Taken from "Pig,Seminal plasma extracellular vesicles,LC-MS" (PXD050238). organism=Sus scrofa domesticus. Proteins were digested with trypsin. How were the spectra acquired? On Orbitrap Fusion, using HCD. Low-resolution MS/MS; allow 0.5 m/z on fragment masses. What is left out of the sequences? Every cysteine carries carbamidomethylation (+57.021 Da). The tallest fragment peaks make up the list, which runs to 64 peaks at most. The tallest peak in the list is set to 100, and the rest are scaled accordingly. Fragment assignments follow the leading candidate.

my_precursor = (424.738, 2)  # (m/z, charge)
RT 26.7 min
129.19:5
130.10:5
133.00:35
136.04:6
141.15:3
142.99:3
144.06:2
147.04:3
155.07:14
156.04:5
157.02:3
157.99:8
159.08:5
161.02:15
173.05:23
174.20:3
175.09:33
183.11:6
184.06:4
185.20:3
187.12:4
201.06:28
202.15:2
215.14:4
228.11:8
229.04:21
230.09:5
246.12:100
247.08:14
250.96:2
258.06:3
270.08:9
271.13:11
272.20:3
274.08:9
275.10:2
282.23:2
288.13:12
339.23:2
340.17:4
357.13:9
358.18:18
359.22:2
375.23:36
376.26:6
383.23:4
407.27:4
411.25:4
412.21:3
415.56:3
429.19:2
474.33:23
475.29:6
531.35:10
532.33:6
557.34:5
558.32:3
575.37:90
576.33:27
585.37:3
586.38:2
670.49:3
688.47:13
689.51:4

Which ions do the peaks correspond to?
{"175.09": "y1 +R", "288.13": "y2 +I", "474.33": "y4 +VS", "575.37": "y5 +T", "688.47": "y6 +L", "274.08": "b2 +CL", "271.13": "y2-NH3", "557.34": "y5-H2O", "670.49": "y6-H2O", "357.13": "b3-H2O", "133.00": "a1", "246.12": "a2", "358.18": "y3-NH3 or b3-NH3", "375.23": "y3 or b3", "475.29": "y4 isotope", "576.33": "y5 isotope", "689.51": "y6 isotope"}

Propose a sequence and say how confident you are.
CLTVSIR (prob. 0.85); else CLLSSLR (prob. 0.15)
More than one peptide fits the precursor and some of the fragments.